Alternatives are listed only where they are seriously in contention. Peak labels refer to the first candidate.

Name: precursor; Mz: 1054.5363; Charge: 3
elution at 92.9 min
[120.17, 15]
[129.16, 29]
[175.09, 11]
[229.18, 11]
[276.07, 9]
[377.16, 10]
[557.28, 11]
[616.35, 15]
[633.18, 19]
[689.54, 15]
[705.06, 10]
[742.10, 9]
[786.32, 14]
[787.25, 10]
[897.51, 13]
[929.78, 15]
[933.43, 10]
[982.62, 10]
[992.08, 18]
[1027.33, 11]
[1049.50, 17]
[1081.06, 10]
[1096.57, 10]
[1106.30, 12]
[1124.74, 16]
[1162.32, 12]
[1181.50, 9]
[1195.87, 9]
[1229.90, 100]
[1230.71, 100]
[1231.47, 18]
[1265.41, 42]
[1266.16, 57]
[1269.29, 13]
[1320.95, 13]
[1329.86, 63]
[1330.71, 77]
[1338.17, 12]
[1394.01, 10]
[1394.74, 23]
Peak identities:
175.09: y1 +R
616.35: y5
786.32: y7 +GL
933.43: y8 +F
1096.57: y9 +Y
1081.06: y19++
1124.74: y20++ +S
1181.50: y21++ +L
1229.90: y22++ +P
1265.41: y23++ +A
1329.86: y24++ +E
1394.01: y25++ +K
929.78: y25+++
229.18: b2 +[Acetyl]-AD
633.18: b5 +FKE
689.54: b19+++
897.51: b8-NH3
1106.30: b20-H2O++
120.17: imm. F
Leading candidate: [Acetyl]-ADFKEAPLSSRPLGLNPTEYFGLSPEQR, highly likely, 90%
Elemental formula: C142H217N37O45 | Monoisotopic mass: 3160.5829 Da | Backbone bonds with an ion: 13 of 27

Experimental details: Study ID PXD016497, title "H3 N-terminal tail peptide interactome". This one is from Xenopus laevis. Sample conditions: material: egg extract; extract: biotinylated H3.3 N-terminal tail peptide pull-down, streptavidin beads. The proteins were cleaved with trypsin. Peptides were fragmented with HCD and the spectra were recorded on Orbitrap Fusion. MS2 resolution: low (0.5 m/z tolerance).